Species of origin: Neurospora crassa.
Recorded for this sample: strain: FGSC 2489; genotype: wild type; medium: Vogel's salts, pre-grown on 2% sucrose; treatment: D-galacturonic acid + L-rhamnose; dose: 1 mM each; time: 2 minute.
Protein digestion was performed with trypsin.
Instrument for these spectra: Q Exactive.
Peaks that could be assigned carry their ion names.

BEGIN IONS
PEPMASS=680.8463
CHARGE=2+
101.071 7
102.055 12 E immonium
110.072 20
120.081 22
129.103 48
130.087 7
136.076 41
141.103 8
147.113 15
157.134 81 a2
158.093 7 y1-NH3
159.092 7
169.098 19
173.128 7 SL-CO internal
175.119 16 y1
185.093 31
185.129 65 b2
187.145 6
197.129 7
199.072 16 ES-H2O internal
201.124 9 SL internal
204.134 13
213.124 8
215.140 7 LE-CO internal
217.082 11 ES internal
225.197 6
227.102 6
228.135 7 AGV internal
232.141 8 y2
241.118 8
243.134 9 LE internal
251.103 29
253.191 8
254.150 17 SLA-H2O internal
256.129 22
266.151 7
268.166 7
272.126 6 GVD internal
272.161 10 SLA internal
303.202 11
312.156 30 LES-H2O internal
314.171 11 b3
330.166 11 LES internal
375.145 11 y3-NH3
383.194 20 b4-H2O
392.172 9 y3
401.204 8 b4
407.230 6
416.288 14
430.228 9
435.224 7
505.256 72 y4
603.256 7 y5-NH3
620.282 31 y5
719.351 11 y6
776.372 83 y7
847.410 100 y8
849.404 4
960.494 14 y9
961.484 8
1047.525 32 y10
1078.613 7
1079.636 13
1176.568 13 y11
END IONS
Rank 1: ALESLAGVDLC(cam)GR, confident
Modified residues: carbamidomethylation on C11; Formula: C56H97N17O20S; Monoisotopic mass: 1359.6816 Da; Mass error: -2.6 ppm; Cleavages seen: 11 of 12; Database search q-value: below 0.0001; Protein: RRM domain-containing protein (NCU00707, Q7SET9); Residues: 79-91; Stretches of unproven order: A1-L2